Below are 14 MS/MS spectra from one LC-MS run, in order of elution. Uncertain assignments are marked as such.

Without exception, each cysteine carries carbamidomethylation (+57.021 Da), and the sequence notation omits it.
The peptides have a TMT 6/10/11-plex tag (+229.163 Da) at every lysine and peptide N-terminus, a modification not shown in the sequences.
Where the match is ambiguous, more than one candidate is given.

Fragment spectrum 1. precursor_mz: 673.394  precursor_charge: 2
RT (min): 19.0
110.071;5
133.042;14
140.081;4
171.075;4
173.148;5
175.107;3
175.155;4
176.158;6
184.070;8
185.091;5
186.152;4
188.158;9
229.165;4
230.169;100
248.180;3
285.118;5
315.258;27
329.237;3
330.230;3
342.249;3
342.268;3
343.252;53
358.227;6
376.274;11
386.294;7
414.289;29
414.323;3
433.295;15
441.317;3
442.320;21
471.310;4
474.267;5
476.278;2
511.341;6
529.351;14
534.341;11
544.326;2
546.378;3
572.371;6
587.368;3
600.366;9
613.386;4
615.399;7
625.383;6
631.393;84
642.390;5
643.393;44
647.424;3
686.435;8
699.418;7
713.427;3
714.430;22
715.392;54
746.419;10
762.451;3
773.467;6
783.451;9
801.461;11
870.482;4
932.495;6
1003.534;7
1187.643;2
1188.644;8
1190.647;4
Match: LAWDPTGK (0.99)
Molecular formula: C57[13C]8H102N12[15N]2O16
Identified fragments: 230.169 -> cleaved tag, 315.258 -> a1+, 343.252 -> b1+, 376.274 -> y1+, 386.294 -> a2+, 414.289 -> b2+, 433.295 -> y2+, 534.341 -> y3+, 572.371 -> a3+, 600.366 -> b3+, 613.386 -> y4-H2O+, 631.393 -> y4+, 715.392 -> b4+, 746.419 -> y5+, 932.495 -> y6+, 1003.534 -> y7+

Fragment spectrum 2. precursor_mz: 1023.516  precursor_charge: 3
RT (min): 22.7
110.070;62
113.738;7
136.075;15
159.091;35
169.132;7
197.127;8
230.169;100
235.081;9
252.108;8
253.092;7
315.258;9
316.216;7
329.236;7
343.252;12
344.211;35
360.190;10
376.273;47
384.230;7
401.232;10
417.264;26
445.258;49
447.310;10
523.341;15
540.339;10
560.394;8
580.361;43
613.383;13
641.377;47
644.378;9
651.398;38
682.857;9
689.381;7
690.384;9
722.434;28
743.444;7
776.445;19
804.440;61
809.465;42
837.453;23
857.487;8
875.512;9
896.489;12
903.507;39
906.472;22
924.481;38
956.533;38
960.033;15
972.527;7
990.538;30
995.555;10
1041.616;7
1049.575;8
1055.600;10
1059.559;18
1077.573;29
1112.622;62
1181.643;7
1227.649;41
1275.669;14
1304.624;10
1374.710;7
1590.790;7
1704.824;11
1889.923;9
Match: NTPVYVSSPTWENHN(deam)GVFSAAGFK (0.90)
Molecular formula: C135[13C]8H208N32[15N]2O41
Identified fragments: 110.070 -> imm H, 136.075 -> imm Y, 159.091 -> imm W, 169.132 -> internal PV-CO, 197.127 -> internal PV, 230.169 -> cleaved tag, 252.108 -> internal NH, 253.092 -> internal HN(deam), 316.216 -> a1+, 344.211 -> b1+, 360.190 -> internal PVY, 376.273 -> y1+, 417.264 -> a2+, 445.258 -> b2+, 523.341 -> y2+, 580.361 -> y3+, 613.383 -> a4+, 641.377 -> b4+, 651.398 -> y4+, 682.857 -> y11++, 722.434 -> y5+, 776.445 -> a5+, 804.440 -> b5+, 809.465 -> y6+, 875.512 -> a6+, 903.507 -> b6+, 956.533 -> y7+, 972.527 -> b7-H2O+, 990.538 -> b7+, 1049.575 -> a8+, 1055.600 -> y8+, 1059.559 -> b8-H2O+, 1077.573 -> b8+, 1112.622 -> y9+, 1227.649 -> y10+, 1275.669 -> b10+, 1590.790 -> b12+, 1704.824 -> b13+

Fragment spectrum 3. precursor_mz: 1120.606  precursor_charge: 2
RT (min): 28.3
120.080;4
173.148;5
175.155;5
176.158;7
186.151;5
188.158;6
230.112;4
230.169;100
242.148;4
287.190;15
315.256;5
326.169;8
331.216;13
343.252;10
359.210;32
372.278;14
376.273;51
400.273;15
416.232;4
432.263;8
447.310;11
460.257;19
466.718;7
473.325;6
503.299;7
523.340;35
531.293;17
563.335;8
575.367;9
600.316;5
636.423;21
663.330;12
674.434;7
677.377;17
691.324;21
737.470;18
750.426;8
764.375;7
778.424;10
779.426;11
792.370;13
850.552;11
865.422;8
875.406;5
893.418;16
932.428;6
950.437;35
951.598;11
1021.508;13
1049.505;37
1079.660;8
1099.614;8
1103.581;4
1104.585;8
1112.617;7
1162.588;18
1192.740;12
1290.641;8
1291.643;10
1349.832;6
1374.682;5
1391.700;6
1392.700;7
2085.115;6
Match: GIYNTPLDMMSIVQAK selected as M+1 (0.99)
Molecular formula: C94[13C]8H169N21[15N]2O28S2
Identified fragments: 230.169 -> cleaved tag, 287.190 -> b1+, 372.278 -> a2+, 376.273 -> y1+, 400.273 -> b2+, 447.310 -> y2+, 563.335 -> b3+, 575.367 -> y3+, 674.434 -> y4+, 677.377 -> b4+, 750.426 -> a5+, 778.424 -> b5+, 779.426 -> b5+ iso1, 1103.581 -> b8+, 1104.585 -> b8+ iso1

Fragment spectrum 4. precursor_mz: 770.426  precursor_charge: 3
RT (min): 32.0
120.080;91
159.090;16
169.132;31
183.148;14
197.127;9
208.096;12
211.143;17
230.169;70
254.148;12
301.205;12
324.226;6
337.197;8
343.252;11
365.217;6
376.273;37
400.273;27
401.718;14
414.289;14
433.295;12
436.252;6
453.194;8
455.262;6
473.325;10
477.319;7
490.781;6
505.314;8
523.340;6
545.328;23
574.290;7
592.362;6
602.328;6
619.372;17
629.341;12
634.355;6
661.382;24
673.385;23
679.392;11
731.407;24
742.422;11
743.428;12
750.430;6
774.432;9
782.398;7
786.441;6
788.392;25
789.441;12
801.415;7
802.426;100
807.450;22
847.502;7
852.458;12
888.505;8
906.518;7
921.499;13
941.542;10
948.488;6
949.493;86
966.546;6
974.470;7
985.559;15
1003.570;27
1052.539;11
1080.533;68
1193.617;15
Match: LAMQEFMILPVGASS(-h2o)FK (0.80) / LAMQEFMILPVGAS(-h2o)SFK (0.10)
The peaks do not settle the modification site.
Identified fragments, assuming the first: 120.080 -> imm F, 169.132 -> internal PV-CO, 183.148 -> internal LP-CO, 197.127 -> internal PV, 211.143 -> internal LP, 230.169 -> cleaved tag, 254.148 -> internal PVG, 324.226 -> internal ILP, 343.252 -> b1+, 376.273 -> y1+, 414.289 -> b2+, 455.262 -> internal MILP, 523.340 -> y2+, 545.328 -> b3+, 592.362 -> y3+, 661.382 -> y4-H2O+, 673.385 -> b4+, 679.392 -> y4+, 750.430 -> y5+, 774.432 -> a5+, 789.441 -> y6-H2O+, 802.426 -> b5+, 807.450 -> y6+, 888.505 -> y7-H2O+, 906.518 -> y7+, 921.499 -> a6+, 948.488 -> y15++, 949.493 -> b6+, 985.559 -> y8-H2O+, 1003.570 -> y8+, 1052.539 -> a7+, 1080.533 -> b7+, 1193.617 -> b8+

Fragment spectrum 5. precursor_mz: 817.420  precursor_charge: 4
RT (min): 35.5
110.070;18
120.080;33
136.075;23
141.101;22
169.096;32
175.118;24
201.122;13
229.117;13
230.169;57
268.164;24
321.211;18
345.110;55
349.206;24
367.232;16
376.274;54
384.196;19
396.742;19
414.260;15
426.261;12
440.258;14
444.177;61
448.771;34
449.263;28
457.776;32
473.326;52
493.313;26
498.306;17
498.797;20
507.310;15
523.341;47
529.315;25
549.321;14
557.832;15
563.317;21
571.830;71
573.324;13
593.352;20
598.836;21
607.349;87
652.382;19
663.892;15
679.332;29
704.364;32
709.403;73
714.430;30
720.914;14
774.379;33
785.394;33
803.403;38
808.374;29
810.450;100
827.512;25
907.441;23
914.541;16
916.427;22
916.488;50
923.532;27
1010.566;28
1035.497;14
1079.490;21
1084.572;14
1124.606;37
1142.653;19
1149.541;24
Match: SPSQSSLPAVVVETFSATVNGAVEGSTTTGR selected as M+1 (0.90)
Molecular formula: C136[13C]4H230N37[15N]O51
Identified fragments: 120.080 -> imm F, 175.118 -> y1+, 230.169 -> cleaved tag, 679.332 -> y7+, 785.394 -> b6-H2O+, 803.403 -> b6+, 808.374 -> y8+, 907.441 -> y9+, 916.488 -> b7+, 1035.497 -> y11+, 1084.572 -> b9+, 1149.541 -> y12+

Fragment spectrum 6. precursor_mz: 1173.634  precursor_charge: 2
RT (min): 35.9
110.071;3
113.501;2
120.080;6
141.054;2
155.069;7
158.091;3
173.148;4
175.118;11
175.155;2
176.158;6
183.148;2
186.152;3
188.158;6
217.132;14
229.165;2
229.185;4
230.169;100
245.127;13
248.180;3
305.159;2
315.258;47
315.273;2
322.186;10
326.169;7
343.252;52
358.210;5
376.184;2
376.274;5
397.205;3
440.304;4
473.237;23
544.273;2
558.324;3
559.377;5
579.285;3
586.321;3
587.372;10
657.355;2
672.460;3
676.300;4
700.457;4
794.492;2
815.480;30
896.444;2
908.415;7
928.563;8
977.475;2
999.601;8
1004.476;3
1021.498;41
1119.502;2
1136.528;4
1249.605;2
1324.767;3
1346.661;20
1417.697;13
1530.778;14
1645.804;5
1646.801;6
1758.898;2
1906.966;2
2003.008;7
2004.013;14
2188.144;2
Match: LPFLDIAPLDIGGTNQEFR selected as M+1 (0.99)
Molecular formula: C105[13C]4H170N25[15N]O31
Identified fragments: 120.080 -> imm F, 158.091 -> y1-NH3+, 175.118 -> y1+, 217.132 -> internal PF-CO, 230.169 -> cleaved tag, 245.127 -> internal PF, 305.159 -> y2-NH3+, 315.258 -> a1+, 322.186 -> y2+, 326.169 -> internal PLD, 343.252 -> b1+, 358.210 -> internal PFL, 376.184 -> internal FLD, 397.205 -> internal DIAP, 440.304 -> b2+, 473.237 -> internal PFLD, 559.377 -> a3+, 579.285 -> y4+, 586.321 -> internal PFLDI, 587.372 -> b3+, 657.355 -> internal PFLDIA, 672.460 -> a4+, 676.300 -> y5-NH3+, 700.457 -> b4+, 815.480 -> b5+, 908.415 -> y8+, 928.563 -> b6+, 999.601 -> b7+, 1004.476 -> y9-NH3+, 1021.498 -> y9+, 1119.502 -> y10-NH3+, 1136.528 -> y10+, 1249.605 -> y11+, 1324.767 -> b10+, 1346.661 -> y12+, 1417.697 -> y13+, 1530.778 -> y14+, 1645.804 -> y15+, 1646.801 -> y15+ iso1, 1758.898 -> y16+, 2003.008 -> y18+, 2004.013 -> y18+ iso1

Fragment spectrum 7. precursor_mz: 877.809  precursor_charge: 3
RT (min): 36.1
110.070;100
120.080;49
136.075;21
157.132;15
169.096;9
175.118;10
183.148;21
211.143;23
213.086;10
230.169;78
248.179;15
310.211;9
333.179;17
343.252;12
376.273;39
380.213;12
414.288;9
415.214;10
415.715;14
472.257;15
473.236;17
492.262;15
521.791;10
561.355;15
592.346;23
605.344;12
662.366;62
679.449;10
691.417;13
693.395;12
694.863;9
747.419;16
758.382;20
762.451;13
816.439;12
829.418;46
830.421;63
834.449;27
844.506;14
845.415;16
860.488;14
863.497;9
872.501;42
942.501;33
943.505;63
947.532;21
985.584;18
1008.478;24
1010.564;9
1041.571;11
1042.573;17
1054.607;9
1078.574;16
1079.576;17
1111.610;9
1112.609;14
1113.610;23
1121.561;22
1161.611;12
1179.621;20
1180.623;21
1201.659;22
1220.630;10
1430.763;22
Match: FDLGPLLSEPLVLYNQNLSNR (0.99)
Molecular formula: C117[13C]4H192N29[15N]O35
Identified fragments: 120.080 -> imm F, 136.075 -> imm Y, 175.118 -> y1+, 230.169 -> cleaved tag, 310.211 -> internal PLV, 492.262 -> b2+, 605.344 -> b3+, 662.366 -> b4+, 844.506 -> a6+, 845.415 -> y7+, 872.501 -> b6+, 985.584 -> b7+, 1008.478 -> y8+, 1054.607 -> b8-H2O+, 1121.561 -> y9+, 1201.659 -> b9+, 1220.630 -> y10+, 1430.763 -> y12+

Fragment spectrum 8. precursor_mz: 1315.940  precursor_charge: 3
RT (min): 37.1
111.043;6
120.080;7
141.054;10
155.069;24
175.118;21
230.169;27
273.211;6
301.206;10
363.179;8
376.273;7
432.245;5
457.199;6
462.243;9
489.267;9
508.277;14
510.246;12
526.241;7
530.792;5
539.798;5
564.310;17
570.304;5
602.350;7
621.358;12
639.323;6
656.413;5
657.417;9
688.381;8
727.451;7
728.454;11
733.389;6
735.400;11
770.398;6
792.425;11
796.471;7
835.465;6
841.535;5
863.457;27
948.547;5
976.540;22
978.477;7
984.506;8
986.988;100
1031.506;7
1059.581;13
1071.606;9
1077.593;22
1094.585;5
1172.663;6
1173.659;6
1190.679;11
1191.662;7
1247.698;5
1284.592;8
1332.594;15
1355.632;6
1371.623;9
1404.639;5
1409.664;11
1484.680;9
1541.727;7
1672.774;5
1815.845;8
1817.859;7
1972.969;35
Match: FMLNGALTIGTMDGANVEM(ox)AEEAGEDNFFIFGMR selected as M+2 (0.45) / FMLNGALTIGTM(ox)DGANVEMAEEAGEDNFFIFGMR selected as M+2 (0.45)
The peaks do not settle the modification site.
Identified fragments, assuming the first: 120.080 -> imm F, 175.118 -> y1+, 230.169 -> cleaved tag, 363.179 -> y3+, 508.277 -> b2+, 510.246 -> y4+, 621.358 -> b3+, 735.400 -> b4+, 770.398 -> y6+, 792.425 -> b5+, 835.465 -> a6+, 863.457 -> b6+, 948.547 -> a7+, 976.540 -> b7+, 1031.506 -> y8+, 1059.581 -> b8-H2O+, 1077.593 -> b8+, 1172.663 -> b9-H2O+, 1173.659 -> b9-NH3+, 1190.679 -> b9+, 1247.698 -> b10+, 1332.594 -> y11+

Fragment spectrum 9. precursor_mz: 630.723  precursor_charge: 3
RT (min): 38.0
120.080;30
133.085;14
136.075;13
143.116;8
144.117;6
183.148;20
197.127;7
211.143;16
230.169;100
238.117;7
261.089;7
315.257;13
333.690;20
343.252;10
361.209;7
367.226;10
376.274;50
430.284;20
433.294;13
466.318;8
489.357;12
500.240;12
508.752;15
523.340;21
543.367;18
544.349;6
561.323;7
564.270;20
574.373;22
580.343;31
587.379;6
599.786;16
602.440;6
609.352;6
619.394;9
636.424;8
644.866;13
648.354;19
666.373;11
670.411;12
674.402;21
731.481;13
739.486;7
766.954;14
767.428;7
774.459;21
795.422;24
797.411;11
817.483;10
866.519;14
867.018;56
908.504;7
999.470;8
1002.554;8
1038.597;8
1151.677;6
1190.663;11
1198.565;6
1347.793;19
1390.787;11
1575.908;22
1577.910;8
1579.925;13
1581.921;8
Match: ISLPVIGLDELLK with a sodium ion in place of a proton (+21.982 Da) (unlocalised) (0.45) / ISLPVIGLDEILK with a sodium ion in place of a proton (+21.982 Da) (unlocalised) (0.45)
The sequence fits with Ile and with Leu.
Identified fragments, assuming the first: 230.169 -> cleaved tag, 315.257 -> a1+, 343.252 -> b1+, 376.274 -> y1+, 430.284 -> b2+, 489.357 -> y2+, 543.367 -> b3+, 602.440 -> y3+, 674.402 -> y10++, 731.481 -> y4+, 739.486 -> b5+, 774.459 -> y12++, 1038.597 -> y7+, 1151.677 -> y8+, 1347.793 -> y10+

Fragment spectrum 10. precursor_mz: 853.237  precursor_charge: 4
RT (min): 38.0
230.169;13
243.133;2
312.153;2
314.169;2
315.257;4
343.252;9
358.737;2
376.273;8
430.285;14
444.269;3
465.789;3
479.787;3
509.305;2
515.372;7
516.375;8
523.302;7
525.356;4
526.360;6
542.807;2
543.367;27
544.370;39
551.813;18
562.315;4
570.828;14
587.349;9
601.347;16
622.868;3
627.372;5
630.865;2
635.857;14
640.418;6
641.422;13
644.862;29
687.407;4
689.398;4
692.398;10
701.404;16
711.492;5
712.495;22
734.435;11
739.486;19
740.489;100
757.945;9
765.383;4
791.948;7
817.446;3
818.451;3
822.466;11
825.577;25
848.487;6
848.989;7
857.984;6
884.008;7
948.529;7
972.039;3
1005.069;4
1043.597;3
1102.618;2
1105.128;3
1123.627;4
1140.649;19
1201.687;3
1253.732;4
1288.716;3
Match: KEGNASGVSLLEALDTILPPTRPTDK (0.99)
Molecular formula: C142[13C]12H260N35[15N]3O47
Identified fragments: 230.169 -> cleaved tag, 243.133 -> internal LE, 314.169 -> internal LEA, 358.737 -> b2++, 376.273 -> y1+, 444.269 -> b4++, 479.787 -> b5++, 523.302 -> b6++, 542.807 -> b7-H2O++, 551.813 -> b7++, 562.315 -> y8-NH3++, 570.828 -> y8++, 601.347 -> b8++, 627.372 -> y9++, 635.857 -> b9-H2O++, 644.862 -> b9++, 689.398 -> y4+, 692.398 -> b10-H2O++, 701.404 -> b10++, 734.435 -> y11++, 757.945 -> b11++, 791.948 -> y12++, 822.466 -> b12++, 848.487 -> y13++, 848.989 -> y13++ iso1, 857.984 -> b13++, 884.008 -> y14++, 948.529 -> y15++, 972.039 -> b15++, 1005.069 -> y16++, 1043.597 -> y7+, 1102.618 -> b7+, 1105.128 -> y18++, 1123.627 -> y8-NH3+, 1140.649 -> y8+, 1201.687 -> b8+, 1253.732 -> y9+, 1288.716 -> b9+

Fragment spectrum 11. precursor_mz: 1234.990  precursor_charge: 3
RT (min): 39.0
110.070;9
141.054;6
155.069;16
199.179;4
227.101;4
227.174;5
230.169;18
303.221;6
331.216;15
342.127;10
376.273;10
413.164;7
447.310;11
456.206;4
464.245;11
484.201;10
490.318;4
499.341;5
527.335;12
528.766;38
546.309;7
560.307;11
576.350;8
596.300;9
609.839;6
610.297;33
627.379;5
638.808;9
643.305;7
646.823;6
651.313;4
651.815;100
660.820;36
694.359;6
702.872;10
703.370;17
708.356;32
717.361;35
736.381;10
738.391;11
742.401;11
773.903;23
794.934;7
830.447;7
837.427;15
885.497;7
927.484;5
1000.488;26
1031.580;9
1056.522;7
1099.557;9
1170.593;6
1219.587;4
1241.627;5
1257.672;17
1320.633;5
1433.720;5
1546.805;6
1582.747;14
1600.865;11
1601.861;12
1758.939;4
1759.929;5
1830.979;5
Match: TPVPFGGPHVGEAIFHAGTPFVPEPFSGLELLR selected as M+1 (0.90)
Molecular formula: C173[13C]4H262N41[15N]O45
Identified fragments: 110.070 -> imm H, 230.169 -> cleaved tag, 303.221 -> a1+, 331.216 -> b1+, 499.341 -> a3+, 527.335 -> b3+, 560.307 -> b9++, 609.839 -> b10++, 702.872 -> b12++, 703.370 -> b12++ iso1, 738.391 -> b13++, 794.934 -> b14++, 885.497 -> b7+, 1031.580 -> y9+, 1257.672 -> y11+, 1600.865 -> y14+, 1601.861 -> y14+ iso1, 1758.939 -> y16+, 1759.929 -> y16+ iso1

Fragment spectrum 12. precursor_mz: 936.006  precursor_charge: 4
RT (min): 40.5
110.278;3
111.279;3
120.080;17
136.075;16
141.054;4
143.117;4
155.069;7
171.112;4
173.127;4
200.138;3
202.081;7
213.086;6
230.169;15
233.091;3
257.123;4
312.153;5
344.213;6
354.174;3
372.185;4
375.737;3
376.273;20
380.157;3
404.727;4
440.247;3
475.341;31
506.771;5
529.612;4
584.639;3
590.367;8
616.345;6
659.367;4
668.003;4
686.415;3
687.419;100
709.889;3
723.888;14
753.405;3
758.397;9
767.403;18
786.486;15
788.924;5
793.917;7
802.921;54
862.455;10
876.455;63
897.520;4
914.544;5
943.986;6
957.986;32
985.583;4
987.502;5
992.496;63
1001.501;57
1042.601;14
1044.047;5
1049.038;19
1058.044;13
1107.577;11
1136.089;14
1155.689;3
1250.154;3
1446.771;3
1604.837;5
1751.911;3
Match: ASLDRPFTSLESAFYSIVGLNSLGAQVPDVK selected as M+1 (0.85) / ASLDRPFTSLESAFYSIVGLN(deam)SLGAQVPDVK (0.15)
The extra dalton could be deamidation or an isotope peak.
Molecular formula: C164[13C]8H273N39[15N]2O51
Identified fragments, assuming the first: 120.080 -> imm F, 136.075 -> imm Y, 143.117 -> internal GL-CO, 171.112 -> internal GL, 202.081 -> internal NS, 213.086 -> internal PD, 230.169 -> cleaved tag, 257.123 -> internal GAQ, 312.153 -> internal VPD, 344.213 -> y4++, 372.185 -> internal GLNS, 376.273 -> y1+, 475.341 -> y2+, 590.367 -> y3+, 616.345 -> b4+, 659.367 -> b10++, 687.419 -> y4+, 723.888 -> b11++, 758.397 -> b12-H2O++, 767.403 -> b12++, 786.486 -> y5+, 793.917 -> b13-H2O++, 802.921 -> b13++, 876.455 -> b14++, 897.520 -> y6-NH3+, 914.544 -> y6+, 957.986 -> b15++, 985.583 -> y7+, 992.496 -> b16-H2O++, 1001.501 -> b16++, 1042.601 -> y8+, 1049.038 -> b17-H2O++, 1058.044 -> b17++, 1107.577 -> b18++, 1136.089 -> b19++, 1155.689 -> y9+, 1446.771 -> b11+, 1604.837 -> b13+, 1751.911 -> b14+

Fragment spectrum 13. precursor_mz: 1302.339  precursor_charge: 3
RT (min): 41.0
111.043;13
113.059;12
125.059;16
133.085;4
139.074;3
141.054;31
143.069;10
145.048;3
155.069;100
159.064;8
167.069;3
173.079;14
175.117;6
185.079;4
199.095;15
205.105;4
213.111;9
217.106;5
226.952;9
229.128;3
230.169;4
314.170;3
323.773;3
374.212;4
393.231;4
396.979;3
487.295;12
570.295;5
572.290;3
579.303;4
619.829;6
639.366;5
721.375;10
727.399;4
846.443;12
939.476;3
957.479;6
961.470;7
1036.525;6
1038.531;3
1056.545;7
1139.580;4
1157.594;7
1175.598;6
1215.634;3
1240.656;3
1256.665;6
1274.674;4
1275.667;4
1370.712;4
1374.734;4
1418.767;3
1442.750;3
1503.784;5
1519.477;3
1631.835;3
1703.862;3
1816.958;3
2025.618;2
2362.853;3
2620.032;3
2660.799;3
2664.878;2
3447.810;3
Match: YFVSSGSVTVNADSSVQLLAEEVVTLDM(ox)LDLGAAR selected as M+3 (0.85)
Molecular formula: C167[13C]4H278N41[15N]O59S
Identified fragments: 175.117 -> y1+, 229.128 -> y2-NH3+, 230.169 -> cleaved tag, 374.212 -> y4+, 393.231 -> b1+, 487.295 -> y5+, 639.366 -> b3+, 939.476 -> b7-H2O+, 957.479 -> b7+, 1038.531 -> b8-H2O+, 1056.545 -> b8+, 1139.580 -> b9-H2O+, 1157.594 -> b9+, 1256.665 -> b10+, 1370.712 -> b11+

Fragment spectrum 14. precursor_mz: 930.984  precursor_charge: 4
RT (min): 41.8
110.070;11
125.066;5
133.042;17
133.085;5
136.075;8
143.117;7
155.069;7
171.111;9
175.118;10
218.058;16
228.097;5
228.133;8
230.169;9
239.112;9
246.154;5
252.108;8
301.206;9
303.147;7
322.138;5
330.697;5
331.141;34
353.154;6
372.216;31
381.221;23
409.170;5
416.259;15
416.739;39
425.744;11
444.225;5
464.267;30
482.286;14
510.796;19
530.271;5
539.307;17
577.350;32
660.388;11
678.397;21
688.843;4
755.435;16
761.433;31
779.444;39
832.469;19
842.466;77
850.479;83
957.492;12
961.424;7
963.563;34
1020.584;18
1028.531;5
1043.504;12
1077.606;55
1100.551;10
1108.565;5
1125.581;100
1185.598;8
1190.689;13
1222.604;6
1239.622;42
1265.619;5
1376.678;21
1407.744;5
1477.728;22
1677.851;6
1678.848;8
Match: AYITTALGGLCGLISSAYSITHNPADSPLEAVAR selected as M+2 (0.99)
Molecular formula: C161[13C]4H265N42[15N]O52S
Identified fragments: 110.070 -> imm H, 133.042 -> imm C(cam), 136.075 -> imm Y, 143.117 -> internal LG-CO, 171.111 -> internal LG, 175.118 -> y1+, 218.058 -> internal CG, 228.133 -> internal LGG, 230.169 -> cleaved tag, 239.112 -> internal TH, 246.154 -> y2+, 252.108 -> internal HN, 301.206 -> b1+, 322.138 -> internal SAY, 331.141 -> internal GLC, 353.154 -> internal THN, 409.170 -> internal SSAY, 416.259 -> y4+, 444.225 -> internal LCGL, 464.267 -> b2+, 577.350 -> b3+, 660.388 -> b4-H2O+, 678.397 -> b4+, 688.843 -> y13++, 755.435 -> y7+, 761.433 -> b5-H2O+, 779.444 -> b5+, 832.469 -> b6-H2O+, 842.466 -> y8+, 850.479 -> b6+, 957.492 -> y9+, 963.563 -> b7+, 1020.584 -> b8+, 1028.531 -> y10+, 1043.504 -> y20++, 1077.606 -> b9+, 1125.581 -> y11+, 1190.689 -> b10+, 1222.604 -> y12-NH3+, 1239.622 -> y12+, 1376.678 -> y13+, 1407.744 -> b12+, 1477.728 -> y14+, 1677.851 -> y16+, 1678.848 -> b31-H2O++

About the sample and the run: The digestion used trypsin. The technique used to fragment the peptides was HCD.